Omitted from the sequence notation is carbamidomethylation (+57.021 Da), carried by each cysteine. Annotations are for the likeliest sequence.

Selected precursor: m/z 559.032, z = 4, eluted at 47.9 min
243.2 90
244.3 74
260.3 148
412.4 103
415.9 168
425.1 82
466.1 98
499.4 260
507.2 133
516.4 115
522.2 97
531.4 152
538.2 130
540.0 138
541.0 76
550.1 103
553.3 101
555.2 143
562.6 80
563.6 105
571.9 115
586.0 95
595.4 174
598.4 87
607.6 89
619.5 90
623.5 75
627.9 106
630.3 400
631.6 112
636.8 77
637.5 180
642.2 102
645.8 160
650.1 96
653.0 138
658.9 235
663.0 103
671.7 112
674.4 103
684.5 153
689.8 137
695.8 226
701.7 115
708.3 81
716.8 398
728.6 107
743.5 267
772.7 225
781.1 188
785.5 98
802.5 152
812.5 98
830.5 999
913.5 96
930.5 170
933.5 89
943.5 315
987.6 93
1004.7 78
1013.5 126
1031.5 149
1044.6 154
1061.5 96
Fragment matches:
- 412.4: y3+ +HQK
- 499.4: y4+ +S
- 630.3: y5+ +M
- 743.5: y6+ +L
- 830.5: y7+ +S
- 943.5: y8+ +I
- 987.6: y17++
- 260.3: b2+ +MQ
- 933.5: b8+
- 1061.5: b9+ +Q
- 531.4: b9++
- 595.4: b10++ +Q
- 645.8: b11++ +T
- 802.5: b14++ +ISL
- 636.8: b11-H2O++
Shortlist:
1. MQSSLRTEQQTISLMSHQK [very high]
Elemental formula: C91H157N29O32S2
Calculated monoisotopic mass: 2232.0991 Da
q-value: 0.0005
Source protein: Ankyrin-3 isoform X1 (ANK3, A0ABM5G0R0)
Species: Pogona vitticeps
Measured neutral mass: 2232.099 Da

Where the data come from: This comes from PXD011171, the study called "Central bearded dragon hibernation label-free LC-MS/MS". The sample derives from Pogona vitticeps. Digestion was done with trypsin. The peptides were measured on Orbitrap Fusion Lumos. Fragments were measured at unit resolution, so match them within 0.5 m/z.